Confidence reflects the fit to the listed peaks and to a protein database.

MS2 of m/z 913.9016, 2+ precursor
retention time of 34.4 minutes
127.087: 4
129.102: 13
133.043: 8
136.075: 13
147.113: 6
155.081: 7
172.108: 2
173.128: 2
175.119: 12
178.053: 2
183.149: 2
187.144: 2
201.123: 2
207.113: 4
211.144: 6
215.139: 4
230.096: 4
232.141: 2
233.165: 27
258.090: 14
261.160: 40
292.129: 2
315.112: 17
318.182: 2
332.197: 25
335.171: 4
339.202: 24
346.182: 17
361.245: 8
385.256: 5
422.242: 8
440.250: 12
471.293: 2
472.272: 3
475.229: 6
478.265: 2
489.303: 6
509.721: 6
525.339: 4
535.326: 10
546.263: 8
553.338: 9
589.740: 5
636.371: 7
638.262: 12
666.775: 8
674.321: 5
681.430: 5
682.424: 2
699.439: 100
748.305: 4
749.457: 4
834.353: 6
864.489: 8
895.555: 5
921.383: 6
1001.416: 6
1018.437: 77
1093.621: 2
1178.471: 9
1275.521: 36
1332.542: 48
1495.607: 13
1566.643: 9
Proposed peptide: FLAYGPC[Carbamidomethyl]PSC[Carbamidomethyl]QAE[Carbamidomethyl]NR
ID confidence: very weak, 30%
Other contenders: anything else [moderate, 70%]
Identified fragments: 175.119 = y1+ | 475.229 = y3+ | 546.263 = y4+ | 674.321 = y5+ | 834.353 = y6+ | 921.383 = y7+ | 1018.437 = y8+ | 509.721 = y8++ | 1178.471 = y9+ | 589.740 = y9++ | 1275.521 = y10+ | 638.262 = y10++ | 1332.542 = y11+ | 666.775 = y11++ | 1495.607 = y12+ | 748.305 = y12++ | 1566.643 = y13+ | 261.160 = b2+ | 332.197 = b3+ | 1001.416 = y8-NH3+ | 233.165 = a2+ | 127.087 = internal-GP-CO | 155.081 = internal-GP | 230.096 = internal-PC[Carbamidomethyl]-CO | 258.090 = internal-PC[Carbamidomethyl] | 292.129 = internal-AYG | 315.112 = internal-GPC[Carbamidomethyl] | 133.043 = imm C(cam) | 136.075 = imm Y

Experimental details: The sample was obtained from Phaeodactylum tricornutum. The sample: material: cells. The proteins had been digested by trypsin. MS instrument: Q Exactive Plus.